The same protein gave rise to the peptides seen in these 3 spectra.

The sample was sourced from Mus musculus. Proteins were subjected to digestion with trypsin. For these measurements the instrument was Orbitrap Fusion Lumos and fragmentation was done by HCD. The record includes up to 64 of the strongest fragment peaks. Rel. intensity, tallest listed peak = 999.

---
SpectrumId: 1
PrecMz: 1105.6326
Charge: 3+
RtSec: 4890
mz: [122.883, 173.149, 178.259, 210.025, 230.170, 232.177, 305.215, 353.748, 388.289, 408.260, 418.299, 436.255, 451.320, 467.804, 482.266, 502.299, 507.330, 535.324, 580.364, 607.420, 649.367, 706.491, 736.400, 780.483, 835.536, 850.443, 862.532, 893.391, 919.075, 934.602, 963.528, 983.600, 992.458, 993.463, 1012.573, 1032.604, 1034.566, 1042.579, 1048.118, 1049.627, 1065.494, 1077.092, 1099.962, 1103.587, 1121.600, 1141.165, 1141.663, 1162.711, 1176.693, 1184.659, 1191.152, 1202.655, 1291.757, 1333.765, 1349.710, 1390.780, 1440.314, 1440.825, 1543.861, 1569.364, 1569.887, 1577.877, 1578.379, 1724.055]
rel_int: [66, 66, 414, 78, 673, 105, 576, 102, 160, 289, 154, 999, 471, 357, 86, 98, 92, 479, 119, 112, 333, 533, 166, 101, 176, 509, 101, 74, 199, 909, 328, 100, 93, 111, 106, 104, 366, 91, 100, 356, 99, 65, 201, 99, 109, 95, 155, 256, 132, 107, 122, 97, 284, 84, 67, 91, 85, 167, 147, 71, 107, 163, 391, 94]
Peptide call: (+304.21)-MVNSNLASVEELK(+304.21)EIDVEVRK(+304.21)
Estimated probability: 0.99
Fragment matches: 305.215 whole tag; 353.748 y3++; 408.260 a1+; 436.255 b1+; 451.320 y1+; 467.804 y5++; 507.330 a2+; 535.324 b2+; 607.420 y2+; 649.367 b3+; 706.491 y3+; 736.400 b4+; 835.536 y4+; 850.443 b5+; 862.532 y9++; 919.075 y10++; 934.602 y5+; 963.528 b6+; 983.600 y11++; 1012.573 b13++; 1032.604 y6-NH3+; 1034.566 b7+; 1048.118 y12++; 1049.627 y6+; 1077.092 b14++; 1099.962 precursor-NH3+++; 1103.587 b8-H2O+; 1121.600 b8+; 1141.165 y14++; 1141.663 y14++ isotope; 1162.711 y7+; 1176.693 y15++; 1191.152 b16++; 1202.655 b9-H2O+; 1291.757 y8+; 1333.765 y18++; 1349.710 b10+; 1390.780 y19++; 1440.314 y20++; 1440.825 y20++ isotope; 1724.055 y9+

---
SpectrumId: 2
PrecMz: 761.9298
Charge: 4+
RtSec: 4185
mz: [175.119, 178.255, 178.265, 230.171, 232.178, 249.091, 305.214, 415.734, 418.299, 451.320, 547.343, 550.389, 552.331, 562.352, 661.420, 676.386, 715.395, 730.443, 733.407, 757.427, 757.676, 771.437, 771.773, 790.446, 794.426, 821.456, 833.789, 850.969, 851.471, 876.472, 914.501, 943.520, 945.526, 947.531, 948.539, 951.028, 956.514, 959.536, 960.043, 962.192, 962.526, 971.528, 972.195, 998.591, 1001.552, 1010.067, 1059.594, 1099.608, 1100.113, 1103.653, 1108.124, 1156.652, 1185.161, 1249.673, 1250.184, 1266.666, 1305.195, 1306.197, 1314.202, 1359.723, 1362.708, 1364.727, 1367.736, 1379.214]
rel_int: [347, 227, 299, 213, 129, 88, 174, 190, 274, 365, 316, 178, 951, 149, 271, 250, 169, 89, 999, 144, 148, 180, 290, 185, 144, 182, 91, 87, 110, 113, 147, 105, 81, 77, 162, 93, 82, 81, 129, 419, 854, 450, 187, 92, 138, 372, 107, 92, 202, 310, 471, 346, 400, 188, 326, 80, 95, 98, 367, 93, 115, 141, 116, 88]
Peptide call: (+304.21)-LEEGPPVTTVLTREDGLK(+304.21)YYR
Estimated probability: 0.99
Fragment matches: 175.119 y1+; 305.214 whole tag; 418.299 b1+; 547.343 b2+; 552.331 y6++; 676.386 b3+; 715.395 b4-H2O+; 733.407 b4+; 757.427 precursor-H2O++++; 757.676 precursor-NH3++++; 771.437 y17+++; 771.773 y17+++ isotope; 790.446 y18+++; 794.426 y10-NH3++; 850.969 y11-NH3++; 851.471 y11-NH3++ isotope; 876.472 y20+++; 951.028 y13-NH3++; 959.536 y13++; 960.043 y13++ isotope; 962.526 b15-H2O++; 971.528 b15++; 1001.552 y14-NH3++; 1010.067 y14++; 1059.594 y15++; 1099.608 y16-NH3++; 1100.113 y16-NH3++ isotope; 1103.653 y6+; 1108.124 y16++; 1156.652 y17++; 1185.161 y18++; 1249.673 y19++; 1250.184 y19++ isotope; 1305.195 y20-H2O++; 1314.202 y20++

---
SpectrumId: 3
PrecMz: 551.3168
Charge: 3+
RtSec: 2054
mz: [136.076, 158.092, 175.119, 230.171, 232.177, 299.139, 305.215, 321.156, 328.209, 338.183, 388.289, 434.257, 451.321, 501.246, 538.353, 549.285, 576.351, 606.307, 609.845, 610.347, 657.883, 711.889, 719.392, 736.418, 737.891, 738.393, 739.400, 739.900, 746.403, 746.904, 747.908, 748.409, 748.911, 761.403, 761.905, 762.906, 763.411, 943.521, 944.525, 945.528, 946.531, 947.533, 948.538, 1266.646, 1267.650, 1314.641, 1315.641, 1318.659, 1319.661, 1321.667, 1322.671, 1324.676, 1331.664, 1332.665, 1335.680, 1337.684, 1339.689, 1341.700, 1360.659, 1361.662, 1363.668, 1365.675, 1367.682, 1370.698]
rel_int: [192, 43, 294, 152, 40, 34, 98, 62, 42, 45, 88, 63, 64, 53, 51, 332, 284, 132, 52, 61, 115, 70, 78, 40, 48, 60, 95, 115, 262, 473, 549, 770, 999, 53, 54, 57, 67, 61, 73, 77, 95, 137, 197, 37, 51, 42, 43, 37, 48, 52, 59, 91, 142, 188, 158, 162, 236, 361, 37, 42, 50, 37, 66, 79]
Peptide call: (+304.21)-EDGLK(+304.21)YYR
Estimated probability: 0.99
Fragment matches: 136.076 Imm-Y; 158.092 y1-NH3+; 175.119 y1+; 305.215 whole tag; 321.156 y2-NH3+; 338.183 y2+; 434.257 b1+; 501.246 y3+; 549.285 b2+; 576.351 b5++; 606.307 b3+; 609.845 y7++; 610.347 y7++ isotope; 657.883 b6++; 719.392 b4+

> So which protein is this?
Pyruvate dehydrogenase E1 component subunit alpha, somatic form, mitochondrial (Pdha1, P35486).

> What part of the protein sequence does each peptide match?
LEEGPPVTTVLTREDGLKYYR (46-66), EDGLKYYR (59-66), MVNSNLASVEELKEIDVEVRK (324-344).

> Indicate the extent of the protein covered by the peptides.
The sequence coverage is 42 of 390 residues, equal to 11%.